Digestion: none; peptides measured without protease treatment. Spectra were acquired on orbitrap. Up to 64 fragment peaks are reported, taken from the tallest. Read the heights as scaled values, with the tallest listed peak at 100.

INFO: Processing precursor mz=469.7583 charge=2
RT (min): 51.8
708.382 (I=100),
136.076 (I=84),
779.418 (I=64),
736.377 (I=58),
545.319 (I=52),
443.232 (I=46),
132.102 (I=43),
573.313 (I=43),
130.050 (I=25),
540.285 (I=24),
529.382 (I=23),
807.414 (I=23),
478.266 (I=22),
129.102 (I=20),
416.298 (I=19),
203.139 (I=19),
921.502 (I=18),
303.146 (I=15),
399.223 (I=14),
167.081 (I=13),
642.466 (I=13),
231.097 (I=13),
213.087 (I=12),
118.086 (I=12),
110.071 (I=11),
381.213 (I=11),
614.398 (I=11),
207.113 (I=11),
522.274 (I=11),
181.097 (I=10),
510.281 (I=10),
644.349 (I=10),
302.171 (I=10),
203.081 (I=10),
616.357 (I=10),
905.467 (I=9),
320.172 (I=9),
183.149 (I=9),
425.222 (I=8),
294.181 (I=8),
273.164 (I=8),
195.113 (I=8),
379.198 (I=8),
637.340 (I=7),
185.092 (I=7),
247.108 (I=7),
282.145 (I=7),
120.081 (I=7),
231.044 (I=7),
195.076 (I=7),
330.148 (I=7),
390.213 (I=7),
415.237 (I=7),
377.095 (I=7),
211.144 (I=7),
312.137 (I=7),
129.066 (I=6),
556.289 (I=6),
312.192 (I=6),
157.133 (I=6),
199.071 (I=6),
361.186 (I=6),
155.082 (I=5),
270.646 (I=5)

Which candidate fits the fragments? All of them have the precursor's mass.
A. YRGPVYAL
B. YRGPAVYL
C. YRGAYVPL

YRGPVYAL, listed as A. Match counts for b and y ions: 6 for A, 4 for B and 3 for C.

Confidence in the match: strong
Interpreted peaks: [(132.10, "y1"), (203.14, "y2"), (320.17, "b2"), (573.31, "b5"), (736.38, "b6"), (807.41, "b7"), (303.15, "b2-NH3"), (556.29, "b5-NH3"), (545.32, "a5"), (708.38, "a6"), (779.42, "a7"), (136.08, "Imm-Y")]
Looks chimeric with: MPTLPPPSV [z=2] - y1 118.09, y3 302.17, b3 330.15, y4 399.22, b4 443.23, b5 540.29, b6 637.34